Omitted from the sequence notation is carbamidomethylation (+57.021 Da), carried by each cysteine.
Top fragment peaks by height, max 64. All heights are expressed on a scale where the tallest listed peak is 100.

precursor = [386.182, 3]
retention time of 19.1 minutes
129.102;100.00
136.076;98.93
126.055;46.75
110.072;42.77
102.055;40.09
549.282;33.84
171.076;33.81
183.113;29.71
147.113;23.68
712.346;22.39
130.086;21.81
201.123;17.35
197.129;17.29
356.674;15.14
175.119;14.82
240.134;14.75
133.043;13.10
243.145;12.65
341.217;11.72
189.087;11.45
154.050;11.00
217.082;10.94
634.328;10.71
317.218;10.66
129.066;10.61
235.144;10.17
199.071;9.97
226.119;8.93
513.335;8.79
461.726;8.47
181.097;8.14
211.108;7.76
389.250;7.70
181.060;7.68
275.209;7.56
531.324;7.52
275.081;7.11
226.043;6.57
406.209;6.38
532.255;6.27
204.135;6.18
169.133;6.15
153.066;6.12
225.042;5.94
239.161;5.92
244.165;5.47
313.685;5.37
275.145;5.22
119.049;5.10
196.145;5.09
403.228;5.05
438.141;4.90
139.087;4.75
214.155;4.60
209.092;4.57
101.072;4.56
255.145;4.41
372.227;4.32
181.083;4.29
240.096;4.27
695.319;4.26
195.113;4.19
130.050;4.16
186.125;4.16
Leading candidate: ESEVYCNKK (0.99)
Mods: only the fixed ones | Calculated mass: 1155.5230 Da | Intensity explained: 50% | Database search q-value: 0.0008 | Neutral mass: 1155.524 Da | Residues whose order the peaks leave open: E1-S2
Fragment matches:
- 102.055: a1
- 129.102: y1-H2O
- 130.086: y1-NH3
- 133.043: immonium C(cam)
- 136.076: immonium Y
- 147.113: y1
- 189.087: a2
- 199.071: b2-H2O
- 217.082: b2
- 275.145: y4++
- 275.209: y2
- 356.674: y5++
- 372.227: y3-NH3
- 389.250: y3
- 406.209: y6++
- 438.141: YCN internal
- 461.726: y7-H2O++
- 532.255: y4-NH3
- 549.282: y4
- 695.319: y5-NH3
- 712.346: y5

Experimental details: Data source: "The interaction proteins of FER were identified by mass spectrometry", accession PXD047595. The sample material stems from Arabidopsis thaliana. Conditions of this sample: genotype: FER-GFP transgenic; treatment: FER-GFP pull-down. Enzyme used for proteolysis: trypsin. Fragmentation was carried out by HCD, with Q Exactive Plus as the instrument.